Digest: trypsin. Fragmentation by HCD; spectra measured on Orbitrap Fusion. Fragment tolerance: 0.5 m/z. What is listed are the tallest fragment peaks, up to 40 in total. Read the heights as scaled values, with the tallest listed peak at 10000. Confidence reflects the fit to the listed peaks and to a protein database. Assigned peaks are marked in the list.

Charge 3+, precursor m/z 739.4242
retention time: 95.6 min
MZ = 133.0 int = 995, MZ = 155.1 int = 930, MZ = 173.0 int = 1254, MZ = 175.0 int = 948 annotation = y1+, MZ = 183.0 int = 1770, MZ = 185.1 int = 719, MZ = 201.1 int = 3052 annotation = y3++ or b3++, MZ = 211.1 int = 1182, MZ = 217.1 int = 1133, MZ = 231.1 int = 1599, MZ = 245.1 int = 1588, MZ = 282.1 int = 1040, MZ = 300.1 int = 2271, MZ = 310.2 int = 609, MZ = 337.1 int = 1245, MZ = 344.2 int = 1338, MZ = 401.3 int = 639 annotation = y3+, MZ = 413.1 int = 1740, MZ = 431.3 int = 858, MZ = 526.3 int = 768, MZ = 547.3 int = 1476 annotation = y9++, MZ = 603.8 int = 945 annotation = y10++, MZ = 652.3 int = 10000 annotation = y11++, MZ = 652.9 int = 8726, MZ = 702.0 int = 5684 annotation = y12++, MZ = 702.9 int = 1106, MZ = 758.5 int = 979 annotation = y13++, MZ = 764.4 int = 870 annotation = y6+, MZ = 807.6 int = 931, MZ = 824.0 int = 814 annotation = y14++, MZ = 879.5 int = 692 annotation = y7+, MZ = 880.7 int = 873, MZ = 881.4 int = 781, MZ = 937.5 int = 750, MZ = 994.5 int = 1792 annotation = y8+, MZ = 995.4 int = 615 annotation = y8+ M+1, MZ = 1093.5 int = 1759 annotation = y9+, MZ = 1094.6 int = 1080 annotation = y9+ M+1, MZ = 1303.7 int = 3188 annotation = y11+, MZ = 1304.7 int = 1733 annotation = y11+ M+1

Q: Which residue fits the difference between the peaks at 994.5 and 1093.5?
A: Here the gap is 99.0, a match for valine (V) with its residue mass of 99.1.

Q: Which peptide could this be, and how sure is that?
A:
* NREAVMIVPIVDDHLILIR (99%)

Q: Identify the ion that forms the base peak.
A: At m/z 652.3: y11++, corresponding to the last 11 residues (PIVDDHLILIR), charge 2+.

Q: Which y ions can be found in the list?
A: y1, y3, y6, y7, y8, y9, y10, y11, y12, y13 and y14.

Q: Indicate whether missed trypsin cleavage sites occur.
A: Yes, 1: after R2.

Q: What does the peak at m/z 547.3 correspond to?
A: For m/z 547.3, the assignment is y9++: the last 9 residues (VDDHLILIR), charge 2+.